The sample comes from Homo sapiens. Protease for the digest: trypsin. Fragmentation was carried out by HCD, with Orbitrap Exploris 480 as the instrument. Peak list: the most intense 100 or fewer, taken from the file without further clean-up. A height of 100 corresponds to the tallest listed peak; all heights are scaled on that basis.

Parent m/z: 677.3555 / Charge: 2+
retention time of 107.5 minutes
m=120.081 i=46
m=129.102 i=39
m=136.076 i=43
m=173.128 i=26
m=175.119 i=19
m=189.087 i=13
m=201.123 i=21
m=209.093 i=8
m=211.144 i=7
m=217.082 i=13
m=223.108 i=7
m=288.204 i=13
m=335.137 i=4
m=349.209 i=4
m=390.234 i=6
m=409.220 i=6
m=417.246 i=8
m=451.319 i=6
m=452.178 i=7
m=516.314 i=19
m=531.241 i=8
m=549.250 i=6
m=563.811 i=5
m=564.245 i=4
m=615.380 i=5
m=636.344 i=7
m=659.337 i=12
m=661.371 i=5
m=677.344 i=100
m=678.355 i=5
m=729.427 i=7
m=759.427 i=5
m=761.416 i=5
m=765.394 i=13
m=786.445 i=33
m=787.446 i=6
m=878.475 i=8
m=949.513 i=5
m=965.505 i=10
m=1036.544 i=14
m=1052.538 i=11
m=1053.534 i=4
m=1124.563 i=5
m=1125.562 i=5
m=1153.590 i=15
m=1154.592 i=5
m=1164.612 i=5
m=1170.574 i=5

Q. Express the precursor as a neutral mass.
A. Computed: 1352.696 Da. Method: (m/z − 1.00728) × 2.

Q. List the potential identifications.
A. SLTSSLENIFSR (99%)

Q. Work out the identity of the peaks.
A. 120.081 (imm. F) | 173.128 (a2) | 201.123 (b2) | 175.119 (y1) | 1153.590 (y10) | 765.394 (y6) | 1052.538 (y9) | 965.505 (y8) | 878.475 (y7) | 636.344 (y5) | 409.220 (y3) | 1154.592 (y10 isotope) | 1053.534 (y9 isotope)